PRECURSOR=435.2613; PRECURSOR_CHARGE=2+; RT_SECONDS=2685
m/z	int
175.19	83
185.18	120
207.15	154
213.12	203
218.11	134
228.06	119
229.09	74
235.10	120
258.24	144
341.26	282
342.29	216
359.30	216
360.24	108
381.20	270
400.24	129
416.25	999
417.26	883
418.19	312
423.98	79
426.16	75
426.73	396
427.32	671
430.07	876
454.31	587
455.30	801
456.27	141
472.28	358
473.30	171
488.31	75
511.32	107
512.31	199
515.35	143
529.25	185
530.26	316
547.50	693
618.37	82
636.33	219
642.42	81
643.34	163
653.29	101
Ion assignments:
| m/z | ion |
|---|---|
| 175.19 | y1 +R |
| 359.30 | y3 +PS |
| 416.25 | y4 +G |
| 529.25 | y5 +L |
| 642.42 | y6 +L |
| 228.06 | b3 +AGV |
| 341.26 | b4 +L |
| 454.31 | b5 +L |
| 511.32 | b6 +G |
| 512.31 | y5-NH3 |
| 426.73 | prec-H2O++ |
Candidate: AGVLLGPSR
Assignment confidence: very strong, 99%
Mass error: -5.7 ppm
Backbone bonds with an ion: 5 of 8
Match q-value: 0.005
Residues whose order the peaks leave open: A1-V3, P7-S8

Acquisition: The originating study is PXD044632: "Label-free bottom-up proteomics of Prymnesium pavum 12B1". Organism of origin: Prymnesium parvum. The sample: strain: 12B1; material: lyophilized cell pellet; extract: tryptic peptides (urea/SDS lysate). Digested with trypsin. The peptide ions were fragmented by CID; the mass spectrometer was Orbitrap Fusion. Fragment masses are of low resolution, good to about 0.5 m/z.